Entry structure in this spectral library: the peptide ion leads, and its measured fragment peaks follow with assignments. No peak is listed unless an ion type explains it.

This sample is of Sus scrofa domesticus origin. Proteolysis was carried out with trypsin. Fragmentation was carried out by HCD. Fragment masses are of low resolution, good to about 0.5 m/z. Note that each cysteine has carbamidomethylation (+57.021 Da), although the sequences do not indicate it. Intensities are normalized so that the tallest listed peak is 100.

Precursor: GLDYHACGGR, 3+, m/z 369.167
136.17 = 13 imm Y, 143.11 = 100 a2, 157.13 = 13 y1-H2O, 175.13 = 7 y1, 232.07 = 6 y2, 289.16 = 23 y3, 329.29 = 61 y6++ or b6++, 410.91 = 17 y7++,
449.20 = 34 y4 or b4, 468.22 = 8 y8++, 520.18 = 77 y5, 521.20 = 21 y5 iso1, 657.27 = 16 y6 or b6
Certainty: 0.99

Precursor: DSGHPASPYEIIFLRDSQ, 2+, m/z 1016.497
369.12 = 99 a4, 379.12 = 8 b4-H2O, 397.09 = 100 b4, 398.12 = 30 b4 iso1, 466.32 = 5 a5, 494.16 = 6 b5, 505.22 = 9 y4, 537.14 = 8 a6,
565.22 = 16 b6, 618.41 = 9 y5, 634.30 = 14 b7-H2O or b12++, 652.26 = 18 b7, 653.20 = 10 b7 iso1, 749.26 = 4 b8, 765.38 = 14 y6, 766.30 = 9 y6 iso1,
878.41 = 26 y7, 879.53 = 8 y7 iso1, 959.32 = 12 y17++, 991.51 = 14 y8, 992.56 = 5 y8 iso1, 1041.41 = 6 b10, 1120.48 = 8 y9, 1154.53 = 6 b11,
1267.48 = 7 b12, 1268.62 = 4 b12 iso1, 1380.67 = 41 y11, 1467.71 = 5 y12
Certainty: 0.99